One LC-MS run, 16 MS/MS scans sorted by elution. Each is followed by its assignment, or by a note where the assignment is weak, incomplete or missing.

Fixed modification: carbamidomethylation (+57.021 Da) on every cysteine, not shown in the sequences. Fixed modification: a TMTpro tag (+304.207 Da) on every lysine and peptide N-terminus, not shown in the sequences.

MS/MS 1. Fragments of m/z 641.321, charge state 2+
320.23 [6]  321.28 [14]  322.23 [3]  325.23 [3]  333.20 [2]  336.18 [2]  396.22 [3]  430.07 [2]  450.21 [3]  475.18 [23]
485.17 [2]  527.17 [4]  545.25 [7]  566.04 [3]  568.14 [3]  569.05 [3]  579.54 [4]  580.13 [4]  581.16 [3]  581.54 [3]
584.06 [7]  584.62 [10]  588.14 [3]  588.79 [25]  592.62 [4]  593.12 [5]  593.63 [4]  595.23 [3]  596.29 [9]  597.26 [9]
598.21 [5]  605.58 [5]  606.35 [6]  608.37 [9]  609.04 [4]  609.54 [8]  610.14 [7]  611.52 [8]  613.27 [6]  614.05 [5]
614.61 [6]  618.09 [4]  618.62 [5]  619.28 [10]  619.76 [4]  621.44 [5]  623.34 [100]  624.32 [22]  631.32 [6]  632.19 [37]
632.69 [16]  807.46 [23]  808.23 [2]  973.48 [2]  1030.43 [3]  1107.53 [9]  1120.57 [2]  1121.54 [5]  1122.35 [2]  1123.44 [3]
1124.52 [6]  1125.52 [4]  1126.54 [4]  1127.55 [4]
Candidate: SQTADGGADR (90%)
Modifications: only the fixed ones | Intensity explained: 18% | Protein's organism: Streptomyces formicae | Residues the ladder does not order: S1-T3, A4-D5, G6-D9
Fragment annotation: 475.18 -> y5, 621.44 -> b3, 632.19 -> parent-H2O 2+, 807.46 -> b5, 1107.53 -> b9

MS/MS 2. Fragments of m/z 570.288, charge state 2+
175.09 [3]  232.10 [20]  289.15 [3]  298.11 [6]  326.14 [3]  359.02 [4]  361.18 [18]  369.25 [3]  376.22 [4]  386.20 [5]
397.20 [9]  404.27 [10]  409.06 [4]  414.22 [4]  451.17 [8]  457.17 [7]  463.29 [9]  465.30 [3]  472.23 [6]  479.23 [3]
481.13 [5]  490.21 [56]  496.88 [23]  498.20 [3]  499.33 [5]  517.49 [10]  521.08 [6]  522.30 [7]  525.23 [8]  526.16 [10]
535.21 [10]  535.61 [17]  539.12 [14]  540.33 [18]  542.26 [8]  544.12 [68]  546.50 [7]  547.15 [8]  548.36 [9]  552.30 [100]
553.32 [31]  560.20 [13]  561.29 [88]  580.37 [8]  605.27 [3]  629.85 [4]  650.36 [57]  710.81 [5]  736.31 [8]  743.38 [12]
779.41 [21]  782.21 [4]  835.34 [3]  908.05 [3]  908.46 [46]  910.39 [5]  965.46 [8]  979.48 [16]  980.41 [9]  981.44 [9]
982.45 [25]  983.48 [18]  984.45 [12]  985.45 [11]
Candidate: VMDEEGR (99%)
Modifications: only the fixed ones | Intensity explained: 38% | Residues the ladder does not order: none
Fragment annotation: 175.09 -> y1, 232.10 -> y2, 361.18 -> y3, 376.22 -> a1, 404.27 -> b1, 472.23 -> y4-H2O, 490.21 -> y4, 535.21 -> b2, 561.29 -> parent-H2O 2+, 605.27 -> y5, 650.36 -> b3, 736.31 -> y6, 779.41 -> b4, 908.46 -> b5, 965.46 -> b6

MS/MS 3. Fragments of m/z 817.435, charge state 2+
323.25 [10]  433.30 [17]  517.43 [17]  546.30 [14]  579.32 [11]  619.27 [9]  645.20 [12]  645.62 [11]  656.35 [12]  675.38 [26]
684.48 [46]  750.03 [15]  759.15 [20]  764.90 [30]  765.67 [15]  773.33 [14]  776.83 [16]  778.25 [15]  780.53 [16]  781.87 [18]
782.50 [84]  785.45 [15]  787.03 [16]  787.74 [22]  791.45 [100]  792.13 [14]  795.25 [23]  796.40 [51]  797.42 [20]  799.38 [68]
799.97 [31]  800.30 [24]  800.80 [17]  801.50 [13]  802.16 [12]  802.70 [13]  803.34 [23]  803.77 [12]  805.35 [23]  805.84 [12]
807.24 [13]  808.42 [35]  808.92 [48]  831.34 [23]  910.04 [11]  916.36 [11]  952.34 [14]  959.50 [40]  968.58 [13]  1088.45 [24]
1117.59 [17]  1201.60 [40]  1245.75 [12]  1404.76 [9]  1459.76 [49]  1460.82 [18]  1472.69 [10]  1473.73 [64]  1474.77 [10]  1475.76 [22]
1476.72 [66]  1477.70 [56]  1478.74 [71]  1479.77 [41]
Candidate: QLEQWQGAVDR (99%)
Modifications: only the fixed ones | Intensity explained: 23% | Protein's organism: Streptomyces formicae | Residues the ladder does not order: G7-A8, V9-D10
Fragment annotation: 323.25 -> y6 2+, 433.30 -> b1, 546.30 -> b2, 645.20 -> y6, 675.38 -> b3, 785.45 -> b4-H2O, 803.34 -> b4, 808.42 -> parent-H2O 2+, 831.34 -> y7, 959.50 -> y8, 1088.45 -> y9, 1117.59 -> b6, 1201.60 -> y10, 1245.75 -> b8, 1459.76 -> b10, 1460.82 -> b10 13C

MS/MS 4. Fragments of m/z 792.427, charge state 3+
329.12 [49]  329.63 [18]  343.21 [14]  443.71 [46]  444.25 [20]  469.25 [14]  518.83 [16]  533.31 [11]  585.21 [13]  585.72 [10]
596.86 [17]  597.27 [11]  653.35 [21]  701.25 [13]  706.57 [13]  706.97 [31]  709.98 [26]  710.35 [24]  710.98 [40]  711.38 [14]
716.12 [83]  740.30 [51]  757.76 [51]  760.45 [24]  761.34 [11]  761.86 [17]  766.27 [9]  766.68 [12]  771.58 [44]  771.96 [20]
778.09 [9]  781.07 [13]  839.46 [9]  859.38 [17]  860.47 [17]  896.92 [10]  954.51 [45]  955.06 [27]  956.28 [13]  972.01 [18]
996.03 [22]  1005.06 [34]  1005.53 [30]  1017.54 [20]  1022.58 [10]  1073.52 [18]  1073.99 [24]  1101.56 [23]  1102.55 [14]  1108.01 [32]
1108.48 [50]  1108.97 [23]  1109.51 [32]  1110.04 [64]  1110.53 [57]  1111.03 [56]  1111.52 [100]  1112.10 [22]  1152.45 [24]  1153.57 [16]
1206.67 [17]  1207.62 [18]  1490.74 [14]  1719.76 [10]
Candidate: EVVQVYLAPADNDGTRPAR (99%)
Modifications: only the fixed ones | Intensity explained: 13% | Protein's organism: Streptomyces formicae | Residues the ladder does not order: E1-V2, V3-Q4, L7-A8, P9-D11, N12-R16, P17-A18
Fragment annotation: 343.21 -> y3, 443.71 -> y8 2+, 533.31 -> b2, 585.21 -> y11 2+, 760.45 -> b4, 761.34 -> b4 13C, 859.38 -> b5, 1005.53 -> b6-NH3, 1022.58 -> b6, 1101.56 -> b18 2+, 1206.67 -> b8

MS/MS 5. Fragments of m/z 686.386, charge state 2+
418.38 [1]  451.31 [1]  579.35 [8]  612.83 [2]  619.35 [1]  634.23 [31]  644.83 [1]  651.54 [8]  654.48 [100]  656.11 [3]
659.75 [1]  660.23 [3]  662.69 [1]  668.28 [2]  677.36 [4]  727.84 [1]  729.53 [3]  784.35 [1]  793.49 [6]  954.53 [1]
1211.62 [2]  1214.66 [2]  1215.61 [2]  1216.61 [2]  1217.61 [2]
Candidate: LM(ox)LDIAGYR (90%)
Modifications: oxidation on M2 | Intensity explained: 9% | Protein's organism: Streptomyces formicae | Residues the ladder does not order: L1-D4, I5-R9
Fragment annotation: 579.35 -> y5, 660.23 -> b3-H2O, 793.49 -> b4

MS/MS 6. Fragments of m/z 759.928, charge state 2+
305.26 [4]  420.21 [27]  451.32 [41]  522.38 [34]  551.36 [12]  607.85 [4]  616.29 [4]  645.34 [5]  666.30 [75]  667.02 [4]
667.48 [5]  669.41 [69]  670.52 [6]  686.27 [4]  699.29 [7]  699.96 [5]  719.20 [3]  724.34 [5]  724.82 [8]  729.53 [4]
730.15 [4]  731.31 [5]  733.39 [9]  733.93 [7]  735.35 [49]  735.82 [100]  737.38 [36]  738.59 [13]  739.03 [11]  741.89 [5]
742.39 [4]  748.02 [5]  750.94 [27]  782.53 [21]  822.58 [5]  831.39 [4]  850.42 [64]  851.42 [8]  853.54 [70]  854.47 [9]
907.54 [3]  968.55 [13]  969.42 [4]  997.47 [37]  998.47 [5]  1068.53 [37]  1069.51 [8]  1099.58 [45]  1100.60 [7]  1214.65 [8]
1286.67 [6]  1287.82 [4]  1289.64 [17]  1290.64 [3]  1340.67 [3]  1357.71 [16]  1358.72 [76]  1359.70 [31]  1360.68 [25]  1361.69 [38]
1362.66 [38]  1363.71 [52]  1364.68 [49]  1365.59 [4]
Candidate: DMDAIFAK (99%)
Modifications: only the fixed ones | Intensity explained: 50% | Protein's organism: Streptomyces formicae | Residues the ladder does not order: none
Fragment annotation: 420.21 -> b1, 451.32 -> y1, 522.38 -> y2, 551.36 -> b2, 666.30 -> b3, 669.41 -> y3, 670.52 -> y3 13C, 737.38 -> b4, 750.94 -> parent-H2O 2+, 782.53 -> y4, 850.42 -> b5, 851.42 -> b5 13C, 853.54 -> y5, 854.47 -> y5 13C, 968.55 -> y6, 969.42 -> y6 13C, 997.47 -> b6, 998.47 -> b6 13C, 1068.53 -> b7, 1069.51 -> b7 13C, 1099.58 -> y7, 1100.60 -> y7 13C

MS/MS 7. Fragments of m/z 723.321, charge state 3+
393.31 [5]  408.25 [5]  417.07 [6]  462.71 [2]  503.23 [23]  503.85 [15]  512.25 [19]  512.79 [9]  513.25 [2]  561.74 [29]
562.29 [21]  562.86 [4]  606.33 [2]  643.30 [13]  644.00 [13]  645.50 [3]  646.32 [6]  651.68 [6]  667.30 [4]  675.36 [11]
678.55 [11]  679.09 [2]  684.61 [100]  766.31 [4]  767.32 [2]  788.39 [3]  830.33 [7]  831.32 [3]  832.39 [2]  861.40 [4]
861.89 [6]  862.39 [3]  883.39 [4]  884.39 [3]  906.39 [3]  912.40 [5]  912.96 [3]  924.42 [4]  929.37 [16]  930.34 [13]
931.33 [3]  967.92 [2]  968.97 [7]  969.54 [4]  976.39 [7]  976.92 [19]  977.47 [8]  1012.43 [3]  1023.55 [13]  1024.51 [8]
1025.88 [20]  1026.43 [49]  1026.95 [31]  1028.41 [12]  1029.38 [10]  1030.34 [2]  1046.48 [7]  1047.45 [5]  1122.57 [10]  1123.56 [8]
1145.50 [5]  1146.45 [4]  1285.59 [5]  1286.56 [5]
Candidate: AGDDCTVVYCEFDDVV (90%)
Modifications: only the fixed ones | Intensity explained: 33% | Protein's organism: Streptomyces formicae | Residues the ladder does not order: A1-T6, C10-F12, D13-V15
Fragment annotation: 512.25 -> b7 2+, 561.74 -> b8 2+, 643.30 -> b9 2+, 861.40 -> b12 2+, 883.39 -> y7, 906.39 -> b6-H2O, 924.42 -> b6, 1023.55 -> b7, 1024.51 -> b7 13C, 1026.43 -> b15 2+, 1028.41 -> y8-H2O, 1029.38 -> y8-H2O 13C, 1046.48 -> y8, 1047.45 -> y8 13C, 1122.57 -> b8, 1123.56 -> b8 13C, 1145.50 -> y9, 1146.45 -> y9 13C, 1285.59 -> b9

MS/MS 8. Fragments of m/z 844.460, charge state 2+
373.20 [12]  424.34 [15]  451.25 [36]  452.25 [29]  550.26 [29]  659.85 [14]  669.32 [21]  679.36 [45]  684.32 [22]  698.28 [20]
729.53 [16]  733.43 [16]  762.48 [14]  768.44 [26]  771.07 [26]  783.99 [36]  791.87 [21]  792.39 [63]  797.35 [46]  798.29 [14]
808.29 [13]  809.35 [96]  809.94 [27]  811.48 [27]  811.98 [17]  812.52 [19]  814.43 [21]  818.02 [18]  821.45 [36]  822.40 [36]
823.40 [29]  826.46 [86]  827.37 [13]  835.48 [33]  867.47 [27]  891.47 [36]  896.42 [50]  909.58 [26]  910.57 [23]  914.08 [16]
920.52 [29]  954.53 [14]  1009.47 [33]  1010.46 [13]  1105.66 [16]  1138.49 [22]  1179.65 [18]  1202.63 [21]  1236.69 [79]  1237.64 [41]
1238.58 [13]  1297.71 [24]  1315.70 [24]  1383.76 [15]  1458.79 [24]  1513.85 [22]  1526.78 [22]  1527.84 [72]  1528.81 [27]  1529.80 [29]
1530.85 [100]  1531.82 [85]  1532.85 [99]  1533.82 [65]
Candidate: FGCVVSFTLPTR (99%)
Modifications: only the fixed ones | Intensity explained: 21% | Protein's organism: Streptomyces formicae | Residues the ladder does not order: F7-T8, P10-T11
Fragment annotation: 373.20 -> y3, 424.34 -> a1, 669.32 -> b3, 768.44 -> b4, 821.45 -> y7, 835.48 -> parent-H2O 2+, 867.47 -> b5, 920.52 -> y8, 954.53 -> b6, 1179.65 -> y10, 1202.63 -> b8, 1236.69 -> y11, 1237.64 -> y11 13C, 1297.71 -> b9-H2O, 1315.70 -> b9, 1513.85 -> b11

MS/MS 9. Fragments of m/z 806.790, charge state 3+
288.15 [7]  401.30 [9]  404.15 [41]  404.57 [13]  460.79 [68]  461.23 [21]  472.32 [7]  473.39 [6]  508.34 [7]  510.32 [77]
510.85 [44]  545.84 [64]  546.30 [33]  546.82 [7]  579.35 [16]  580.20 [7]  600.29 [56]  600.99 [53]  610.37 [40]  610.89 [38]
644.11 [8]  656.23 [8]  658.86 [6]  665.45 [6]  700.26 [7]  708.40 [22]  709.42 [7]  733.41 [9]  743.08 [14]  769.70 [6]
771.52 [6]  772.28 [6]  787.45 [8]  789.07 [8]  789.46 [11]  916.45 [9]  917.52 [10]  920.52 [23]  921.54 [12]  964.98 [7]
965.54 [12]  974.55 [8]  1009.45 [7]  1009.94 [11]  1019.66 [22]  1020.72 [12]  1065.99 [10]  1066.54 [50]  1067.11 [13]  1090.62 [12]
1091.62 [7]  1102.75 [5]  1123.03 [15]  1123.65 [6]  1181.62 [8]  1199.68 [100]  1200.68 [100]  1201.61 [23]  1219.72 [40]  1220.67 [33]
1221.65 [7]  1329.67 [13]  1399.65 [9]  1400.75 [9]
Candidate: FQQVLVAEPSVEDSIAILR (99%)
Modifications: only the fixed ones | Intensity explained: 60% | Protein's organism: Streptomyces formicae | Residues the ladder does not order: F1-Q3, V4-L5, D13-S14
Fragment annotation: 288.15 -> y2, 401.30 -> y3, 460.79 -> b5 2+, 472.32 -> y4, 508.34 -> y9 2+, 510.32 -> b6 2+, 545.84 -> b7 2+, 600.29 -> y11 2+, 610.37 -> b8 2+, 658.86 -> b9 2+, 700.26 -> y13 2+, 708.40 -> b3, 709.42 -> b3 13C, 743.08 -> b11-H2O 2+, 787.45 -> y7, 789.46 -> b4-H2O, 916.45 -> y8, 917.52 -> b14 2+, 920.52 -> b5, 921.54 -> b5 13C, 964.98 -> b15-H2O 2+, 1009.94 -> b16 2+, 1019.66 -> b6, 1020.72 -> b6 13C, 1066.54 -> b17 2+, 1090.62 -> b7, 1091.62 -> b7 13C, 1102.75 -> y10, 1123.03 -> b18 2+, 1181.62 -> y11-H2O, 1199.68 -> y11, 1219.72 -> b8, 1220.67 -> b8 13C, 1399.65 -> y13, 1400.75 -> y13 13C

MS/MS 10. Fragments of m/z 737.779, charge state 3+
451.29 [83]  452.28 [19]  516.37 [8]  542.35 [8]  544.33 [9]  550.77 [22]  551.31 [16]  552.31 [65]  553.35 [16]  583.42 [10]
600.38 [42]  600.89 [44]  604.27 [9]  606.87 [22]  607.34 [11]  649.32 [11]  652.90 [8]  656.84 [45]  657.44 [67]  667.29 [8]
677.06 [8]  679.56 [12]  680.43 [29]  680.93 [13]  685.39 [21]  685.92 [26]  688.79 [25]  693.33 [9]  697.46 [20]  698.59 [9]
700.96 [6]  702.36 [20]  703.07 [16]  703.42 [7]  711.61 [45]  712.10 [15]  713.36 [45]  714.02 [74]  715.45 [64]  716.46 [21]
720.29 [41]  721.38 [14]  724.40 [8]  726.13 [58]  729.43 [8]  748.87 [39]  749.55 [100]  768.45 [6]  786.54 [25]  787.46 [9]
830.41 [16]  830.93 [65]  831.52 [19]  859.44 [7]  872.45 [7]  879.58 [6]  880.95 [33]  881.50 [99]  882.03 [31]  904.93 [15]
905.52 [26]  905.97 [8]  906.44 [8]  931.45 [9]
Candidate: GLSQPELAVLLAYTK (90%)
Modifications: only the fixed ones | Intensity explained: 38% | Protein's organism: Streptomyces formicae | Residues the ladder does not order: G1-A8
Fragment annotation: 451.29 -> y1, 452.28 -> y1 13C, 544.33 -> b3-H2O, 550.77 -> b8 2+, 552.31 -> y2, 553.35 -> y2 13C, 600.38 -> b9 2+, 656.84 -> b10 2+, 697.46 -> y3-H2O, 698.59 -> y3-H2O 13C, 713.36 -> b11 2+ or y10 2+, 715.45 -> y3, 716.46 -> y3 13C, 748.87 -> b12 2+, 768.45 -> y4-H2O, 786.54 -> y4, 830.93 -> b13 2+, 880.95 -> b14 2+

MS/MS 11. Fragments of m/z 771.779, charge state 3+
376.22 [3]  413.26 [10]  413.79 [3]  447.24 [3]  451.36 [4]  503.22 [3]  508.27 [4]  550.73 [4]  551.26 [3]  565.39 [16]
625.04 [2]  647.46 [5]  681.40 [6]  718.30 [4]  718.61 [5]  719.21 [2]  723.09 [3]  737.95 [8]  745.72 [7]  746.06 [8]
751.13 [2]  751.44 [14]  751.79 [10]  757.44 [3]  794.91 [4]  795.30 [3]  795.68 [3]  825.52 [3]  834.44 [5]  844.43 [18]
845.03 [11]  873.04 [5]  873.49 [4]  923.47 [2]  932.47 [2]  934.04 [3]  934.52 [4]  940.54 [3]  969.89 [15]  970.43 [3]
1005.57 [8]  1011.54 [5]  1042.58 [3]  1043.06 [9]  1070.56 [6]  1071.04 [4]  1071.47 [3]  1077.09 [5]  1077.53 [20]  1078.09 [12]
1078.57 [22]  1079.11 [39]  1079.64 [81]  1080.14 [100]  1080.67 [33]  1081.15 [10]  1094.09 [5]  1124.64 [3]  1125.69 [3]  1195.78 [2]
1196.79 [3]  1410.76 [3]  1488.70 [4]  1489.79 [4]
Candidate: AAAEAWTLALADAFRK (90%)
Modifications: only the fixed ones | Intensity explained: 15% | Protein's organism: Streptomyces formicae | Residues the ladder does not order: A3-E4, W6-T7, A13-R15
Fragment annotation: 376.22 -> b1, 413.26 -> y4 2+, 447.24 -> b2, 451.36 -> y1, 647.46 -> b4, 718.30 -> b5, 825.52 -> y4, 845.03 -> b14-H2O 2+, 934.04 -> y14 2+, 940.54 -> y5, 969.89 -> y15 2+, 1005.57 -> b7, 1011.54 -> y6, 1124.64 -> y7, 1125.69 -> y7 13C, 1195.78 -> y8, 1488.70 -> b12, 1489.79 -> b12 13C

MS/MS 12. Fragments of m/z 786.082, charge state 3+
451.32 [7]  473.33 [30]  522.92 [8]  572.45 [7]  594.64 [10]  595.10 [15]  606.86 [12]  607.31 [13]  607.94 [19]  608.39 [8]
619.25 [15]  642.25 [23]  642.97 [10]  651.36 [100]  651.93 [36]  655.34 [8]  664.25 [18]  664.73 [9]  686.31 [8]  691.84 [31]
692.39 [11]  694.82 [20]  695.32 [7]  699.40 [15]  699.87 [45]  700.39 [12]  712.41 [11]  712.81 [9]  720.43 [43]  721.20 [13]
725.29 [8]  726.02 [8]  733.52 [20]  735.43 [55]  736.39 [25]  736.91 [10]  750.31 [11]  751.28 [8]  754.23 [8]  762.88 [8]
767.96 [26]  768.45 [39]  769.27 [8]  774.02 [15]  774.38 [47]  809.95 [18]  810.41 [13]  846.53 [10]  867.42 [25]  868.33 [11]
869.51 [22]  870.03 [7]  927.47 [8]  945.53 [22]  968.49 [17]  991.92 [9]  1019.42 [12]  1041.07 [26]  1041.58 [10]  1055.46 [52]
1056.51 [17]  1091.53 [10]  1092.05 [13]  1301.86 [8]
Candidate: TVNNLVDQLSTFTDEVTR (90%)
Modifications: only the fixed ones | Intensity explained: 37% | Protein's organism: Streptomyces formicae | Residues the ladder does not order: T1-N4, D7-L9, D14-V16
Fragment annotation: 619.25 -> y5, 651.36 -> b9 2+, 694.82 -> b10 2+, 720.43 -> y6, 733.52 -> b4, 809.95 -> b12-H2O 2+, 846.53 -> b5, 867.42 -> y7, 868.33 -> y7 13C, 869.51 -> y15 2+ or b13 2+, 945.53 -> b6, 968.49 -> y8, 1041.07 -> b16 2+, 1055.46 -> y9, 1056.51 -> y9 13C, 1092.05 -> b17 2+, 1301.86 -> b9

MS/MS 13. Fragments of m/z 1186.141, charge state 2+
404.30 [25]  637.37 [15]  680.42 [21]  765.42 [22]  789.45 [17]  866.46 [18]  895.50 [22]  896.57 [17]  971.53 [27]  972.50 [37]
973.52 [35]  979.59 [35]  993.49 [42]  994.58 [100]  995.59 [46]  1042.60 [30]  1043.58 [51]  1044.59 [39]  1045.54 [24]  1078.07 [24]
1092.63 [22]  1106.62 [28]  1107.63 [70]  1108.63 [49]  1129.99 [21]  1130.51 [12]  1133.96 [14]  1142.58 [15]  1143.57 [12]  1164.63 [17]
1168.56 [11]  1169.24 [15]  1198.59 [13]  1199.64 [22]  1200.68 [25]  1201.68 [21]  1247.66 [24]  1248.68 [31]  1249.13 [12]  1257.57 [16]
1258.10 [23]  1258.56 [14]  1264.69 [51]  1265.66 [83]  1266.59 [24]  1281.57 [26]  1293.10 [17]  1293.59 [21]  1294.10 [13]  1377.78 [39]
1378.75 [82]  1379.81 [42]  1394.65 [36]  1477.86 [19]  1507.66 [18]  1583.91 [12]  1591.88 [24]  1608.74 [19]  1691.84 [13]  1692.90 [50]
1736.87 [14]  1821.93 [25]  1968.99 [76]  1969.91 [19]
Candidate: VFETNVISALGFAQQTWR (90%)
Modifications: only the fixed ones | Intensity explained: 43% | Protein's organism: Streptomyces formicae | Residues the ladder does not order: F2-E3, T4-N5, S8-A9, G11-F12, A13-R18
Fragment annotation: 404.30 -> b1, 680.42 -> b3, 789.45 -> y6, 895.50 -> b5, 993.49 -> y8, 994.58 -> b6, 995.59 -> b6 13C, 1106.62 -> y9, 1107.63 -> b7, 1108.63 -> b7 13C, 1247.66 -> y11-NH3 or b9-H2O, 1248.68 -> b9-NH3, 1264.69 -> y11, 1265.66 -> b9, 1266.59 -> b9 13C, 1377.78 -> y12, 1378.75 -> b10, 1379.81 -> b10 13C, 1691.84 -> y15

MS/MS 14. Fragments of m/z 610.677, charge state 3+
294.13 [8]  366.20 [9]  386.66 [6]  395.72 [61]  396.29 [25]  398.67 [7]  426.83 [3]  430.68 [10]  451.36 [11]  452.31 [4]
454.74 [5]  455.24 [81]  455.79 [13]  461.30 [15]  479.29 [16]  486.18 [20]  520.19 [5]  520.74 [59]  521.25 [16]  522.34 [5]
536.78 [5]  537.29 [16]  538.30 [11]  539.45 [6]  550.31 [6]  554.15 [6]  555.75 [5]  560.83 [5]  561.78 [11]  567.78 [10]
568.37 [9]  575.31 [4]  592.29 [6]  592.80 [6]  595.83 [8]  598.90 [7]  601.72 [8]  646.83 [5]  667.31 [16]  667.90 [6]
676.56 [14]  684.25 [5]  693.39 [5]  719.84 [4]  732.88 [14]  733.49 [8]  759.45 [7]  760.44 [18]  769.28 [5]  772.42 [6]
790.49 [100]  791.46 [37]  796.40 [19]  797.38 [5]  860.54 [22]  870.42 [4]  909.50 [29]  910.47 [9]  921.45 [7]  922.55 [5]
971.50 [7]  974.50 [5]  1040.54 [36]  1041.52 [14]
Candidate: TFQDLMPTILPHL (99%)
Modifications: only the fixed ones | Intensity explained: 61% | Protein's organism: Streptomyces formicae | Residues the ladder does not order: T1-D4, P11-L13
Fragment annotation: 366.20 -> y3, 395.72 -> y7 2+, 455.24 -> b5 2+, 461.30 -> y8 2+ or y4-H2O, 479.29 -> y4, 520.74 -> b6 2+, 592.29 -> y5, 667.31 -> b9-H2O 2+, 676.56 -> b9 2+, 693.39 -> y6, 732.88 -> b10 2+, 790.49 -> y7, 791.46 -> y7 13C, 796.40 -> b4, 797.38 -> b4 13C, 909.50 -> b5, 910.47 -> b5 13C, 921.45 -> y8, 922.55 -> y8 13C, 1040.54 -> b6, 1041.52 -> b6 13C

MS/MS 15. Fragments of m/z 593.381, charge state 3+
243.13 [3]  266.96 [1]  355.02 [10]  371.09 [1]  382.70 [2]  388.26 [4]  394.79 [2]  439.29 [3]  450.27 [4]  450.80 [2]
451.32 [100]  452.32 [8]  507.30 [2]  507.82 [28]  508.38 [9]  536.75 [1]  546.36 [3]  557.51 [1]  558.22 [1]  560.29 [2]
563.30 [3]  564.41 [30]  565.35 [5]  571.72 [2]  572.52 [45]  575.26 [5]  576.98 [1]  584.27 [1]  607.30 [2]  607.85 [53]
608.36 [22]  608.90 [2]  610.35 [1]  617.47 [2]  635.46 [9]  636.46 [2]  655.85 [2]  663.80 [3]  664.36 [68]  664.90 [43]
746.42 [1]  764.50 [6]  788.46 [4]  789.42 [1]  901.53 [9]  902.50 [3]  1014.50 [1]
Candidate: AALDLIIEAIK (65%); alternatively AALDLILEAIK (30%)
I/L variants: identical fragment masses.
Fragment annotation under the best match: 394.79 -> b5 2+, 439.29 -> y5 2+, 451.32 -> y1, 452.32 -> y1 13C, 507.82 -> b7 2+, 546.36 -> y2-H2O, 563.30 -> b8-H2O 2+, 564.41 -> y2, 565.35 -> y2 13C, 572.52 -> b8 2+, 607.85 -> b9 2+, 635.46 -> y3, 636.46 -> y3 13C, 664.36 -> b10 2+, 764.50 -> y4, 788.46 -> b5, 789.42 -> b5 13C, 901.53 -> b6, 902.50 -> b6 13C

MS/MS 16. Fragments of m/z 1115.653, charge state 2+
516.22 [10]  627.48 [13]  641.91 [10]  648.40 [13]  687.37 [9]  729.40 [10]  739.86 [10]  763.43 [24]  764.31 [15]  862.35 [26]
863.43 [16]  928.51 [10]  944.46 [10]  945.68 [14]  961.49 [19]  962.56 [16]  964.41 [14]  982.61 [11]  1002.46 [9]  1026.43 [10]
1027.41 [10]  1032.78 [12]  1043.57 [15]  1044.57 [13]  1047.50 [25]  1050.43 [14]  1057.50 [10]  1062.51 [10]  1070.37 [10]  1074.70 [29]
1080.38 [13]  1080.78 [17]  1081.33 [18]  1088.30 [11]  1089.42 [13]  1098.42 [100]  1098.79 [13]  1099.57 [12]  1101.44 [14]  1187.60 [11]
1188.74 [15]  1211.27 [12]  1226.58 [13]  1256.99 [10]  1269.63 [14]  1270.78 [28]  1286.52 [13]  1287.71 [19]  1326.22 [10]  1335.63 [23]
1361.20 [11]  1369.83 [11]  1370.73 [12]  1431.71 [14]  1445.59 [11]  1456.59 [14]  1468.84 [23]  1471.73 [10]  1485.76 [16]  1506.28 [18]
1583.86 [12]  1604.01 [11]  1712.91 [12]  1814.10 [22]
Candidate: LTEDVVLLVSELVGNAVR (90%)
Modifications: only the fixed ones | Intensity explained: 20% | Protein's organism: Streptomyces formicae | Residues the ladder does not order: L1-E3, S10-V13, G14-R18
Fragment annotation: 516.22 -> y5, 648.40 -> b3, 763.43 -> b4, 764.31 -> b4 13C, 862.35 -> b5, 863.43 -> b5 13C, 944.46 -> y9, 961.49 -> b6, 1043.57 -> y10, 1074.70 -> b7, 1187.60 -> b8, 1269.63 -> y12

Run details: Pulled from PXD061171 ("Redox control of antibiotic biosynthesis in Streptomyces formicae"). In terms of species, the sample is from Streptomyces formicae. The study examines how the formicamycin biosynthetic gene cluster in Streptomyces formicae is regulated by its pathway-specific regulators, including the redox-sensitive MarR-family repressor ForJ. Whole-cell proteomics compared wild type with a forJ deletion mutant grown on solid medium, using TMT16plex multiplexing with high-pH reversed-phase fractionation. Conditions of this sample: material: whole-cell biomass; medium: SFM agar; time: 5 days growth. The digestion used trypsin. Fragmentation was carried out by CID, with Orbitrap Eclipse as the instrument. Fragment m/z values are accurate only to about 0.5.